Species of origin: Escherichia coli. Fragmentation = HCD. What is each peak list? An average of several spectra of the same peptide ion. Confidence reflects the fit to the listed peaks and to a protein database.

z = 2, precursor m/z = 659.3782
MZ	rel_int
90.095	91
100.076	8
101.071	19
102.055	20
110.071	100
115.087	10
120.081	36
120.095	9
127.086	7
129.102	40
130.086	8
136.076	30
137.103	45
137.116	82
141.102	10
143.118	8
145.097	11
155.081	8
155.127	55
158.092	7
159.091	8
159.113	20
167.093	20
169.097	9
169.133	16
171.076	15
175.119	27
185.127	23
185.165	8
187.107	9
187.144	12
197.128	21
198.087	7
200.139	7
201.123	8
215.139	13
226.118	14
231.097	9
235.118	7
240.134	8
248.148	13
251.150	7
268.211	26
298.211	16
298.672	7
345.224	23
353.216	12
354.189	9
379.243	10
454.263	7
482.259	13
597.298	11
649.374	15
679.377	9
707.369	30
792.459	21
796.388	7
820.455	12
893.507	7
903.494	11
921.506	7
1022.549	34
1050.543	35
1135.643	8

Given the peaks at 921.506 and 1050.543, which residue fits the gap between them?
The distance between the peaks is 129.037, which fits the residue mass of glutamate (E), 129.043.

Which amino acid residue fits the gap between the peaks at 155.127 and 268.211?
Here the gap is 113.084, a match for leucine or isoleucine (L/I) with its residue mass of 113.084.

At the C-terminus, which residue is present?
Lysine (K).

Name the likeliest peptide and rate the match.
SVR(+10)EPQLTELK(+8), probability 99%

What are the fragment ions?
101.071 -> imm Q | 102.055 -> imm E | 137.116 -> y1-H2O | 155.127 -> y1 | 159.113 -> a2 | 169.097 -> b2-H2O | 187.107 -> b2 | 268.211 -> y2 | 353.216 -> b3 | 354.189 -> b6++ | 379.243 -> y3-H2O | 454.263 -> a4 | 482.259 -> b4 | 679.377 -> a6 | 707.369 -> b6 | 792.459 -> a7 | 820.455 -> b7 | 893.507 -> a8 | 903.494 -> b8-H2O | 921.506 -> b8 | 1022.549 -> a9 | 1050.543 -> b9

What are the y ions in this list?
y1 and y2.

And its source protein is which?
tRNA-modifying protein YgfZ (ygfZ, P0ADE8), residues 89 to 99.

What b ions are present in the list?
b2, b3, b4, b6, b7, b8 and b9.

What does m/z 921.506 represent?
Ion: b8. m/z: 921.506. Corresponds to the first 8 residues (SVREPQLT), charge 1+.